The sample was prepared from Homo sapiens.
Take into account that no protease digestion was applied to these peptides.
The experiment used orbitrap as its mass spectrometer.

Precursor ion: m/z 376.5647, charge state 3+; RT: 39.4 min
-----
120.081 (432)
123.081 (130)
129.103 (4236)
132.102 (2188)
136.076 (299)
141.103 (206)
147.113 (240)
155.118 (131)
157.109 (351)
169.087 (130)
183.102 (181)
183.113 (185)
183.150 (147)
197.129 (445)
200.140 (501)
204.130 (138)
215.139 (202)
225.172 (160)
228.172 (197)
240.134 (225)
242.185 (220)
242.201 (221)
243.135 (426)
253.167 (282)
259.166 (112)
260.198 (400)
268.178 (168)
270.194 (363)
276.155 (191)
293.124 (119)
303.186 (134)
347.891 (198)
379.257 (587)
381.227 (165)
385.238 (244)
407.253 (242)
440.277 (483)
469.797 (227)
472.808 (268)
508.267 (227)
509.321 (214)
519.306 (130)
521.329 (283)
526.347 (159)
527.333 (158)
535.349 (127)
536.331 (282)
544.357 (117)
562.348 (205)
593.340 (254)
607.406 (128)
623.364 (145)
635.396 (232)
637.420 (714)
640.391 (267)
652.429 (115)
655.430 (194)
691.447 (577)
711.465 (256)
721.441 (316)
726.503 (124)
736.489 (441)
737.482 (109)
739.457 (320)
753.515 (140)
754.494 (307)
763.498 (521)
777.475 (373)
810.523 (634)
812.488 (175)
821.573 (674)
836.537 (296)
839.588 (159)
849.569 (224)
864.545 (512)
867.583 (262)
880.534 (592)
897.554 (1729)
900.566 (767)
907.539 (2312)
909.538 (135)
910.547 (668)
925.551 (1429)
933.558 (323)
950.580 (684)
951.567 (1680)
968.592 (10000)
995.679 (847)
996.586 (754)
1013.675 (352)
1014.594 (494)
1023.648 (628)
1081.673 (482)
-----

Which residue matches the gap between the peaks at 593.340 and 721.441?
Difference 128.101, in line with lysine (K) (residue mass 128.095).

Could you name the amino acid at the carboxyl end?
Leucine or isoleucine, symbol L/I.

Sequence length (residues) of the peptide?
Number of residues: 9.

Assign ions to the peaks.
120.08 imm(F); 132.10 y_1; 204.13 b_3^2; 242.20 a_2; 253.17 b_2-NH3; 268.18 b_4^2; 270.19 b_2; 379.26 a_3; 407.25 b_3; 519.31 KRFS internal; 535.35 b_4; 593.34 y_5; 691.45 b_5; 721.44 y_6; 897.55 a_7; 907.54 b_7-H2O; 925.55 b_7; 968.59 a_8; 996.59 b_8

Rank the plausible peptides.
- RLHKRFSAL	almost certain, 99%

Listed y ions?
y1, y5 and y6.

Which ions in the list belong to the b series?
b2, b3, b4, b5, b7 and b8.

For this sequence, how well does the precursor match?
Taking 376.5647 as the calculated m/z, the error equals -0.1 ppm.

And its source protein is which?
Chondroitin sulfate glucuronyltransferase (CHPF2, Q9P2E5), residues 316 to 324.